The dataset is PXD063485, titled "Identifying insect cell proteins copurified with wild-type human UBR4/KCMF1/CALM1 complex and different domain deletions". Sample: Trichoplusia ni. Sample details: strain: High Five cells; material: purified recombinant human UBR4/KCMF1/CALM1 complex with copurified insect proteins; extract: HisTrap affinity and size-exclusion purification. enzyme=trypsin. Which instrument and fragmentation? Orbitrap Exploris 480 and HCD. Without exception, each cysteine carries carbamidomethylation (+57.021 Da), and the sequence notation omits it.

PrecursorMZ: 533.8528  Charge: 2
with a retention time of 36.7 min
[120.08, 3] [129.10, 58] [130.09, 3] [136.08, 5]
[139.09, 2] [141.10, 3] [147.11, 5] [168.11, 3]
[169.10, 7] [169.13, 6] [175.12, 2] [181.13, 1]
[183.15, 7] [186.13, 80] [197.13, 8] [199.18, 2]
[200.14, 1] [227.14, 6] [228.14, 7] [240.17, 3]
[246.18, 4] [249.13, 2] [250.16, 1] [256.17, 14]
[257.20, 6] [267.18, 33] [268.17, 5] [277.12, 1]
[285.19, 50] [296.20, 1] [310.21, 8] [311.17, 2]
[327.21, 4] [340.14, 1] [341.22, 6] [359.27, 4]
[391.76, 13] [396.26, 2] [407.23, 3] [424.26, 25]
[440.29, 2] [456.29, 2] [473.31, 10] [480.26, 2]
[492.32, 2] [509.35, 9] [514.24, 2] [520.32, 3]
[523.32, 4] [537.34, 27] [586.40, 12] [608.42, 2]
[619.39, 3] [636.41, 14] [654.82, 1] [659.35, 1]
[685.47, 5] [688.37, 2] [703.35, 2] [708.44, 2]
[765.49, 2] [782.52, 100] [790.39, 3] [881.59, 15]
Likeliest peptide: GKVPVINIVK (firm, 99%)
Chemical formula: C50H91N13O12
Calculated monoisotopic mass: 1065.6910 Da
Cleavages seen: 8 of 9
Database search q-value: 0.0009
Species: Trichoplusia ni
Order not fixed by the main ion series: G1-K2
Fragment assignments: y7 = 782.52, b2 = 186.13, y1-18 = 129.10, b3 = 285.19, b3-18 = 267.18, internal PVINI = 537.34, internal PVIN = 424.26, y8 = 881.59, internal PVINIV = 636.41, y7(2+) = 391.76, y5 = 586.40, y4 = 473.31, internal PVI = 310.21, internal VP = 197.13, internal IN = 228.14, b2-17 = 169.10, internal VP-28 = 169.13, a3 = 257.20, internal INI = 341.22, y1 = 147.11, y6 = 685.47, b3-17 = 268.17, y2 = 246.18, internal VIN = 327.21, y3 = 359.27, b2-18 = 168.11, y1-17 = 130.09, internal VINI = 440.29, y7-17 = 765.49, y4-17 = 456.29, b7 = 708.44, internal VPV = 296.20, internal IN-28 = 200.14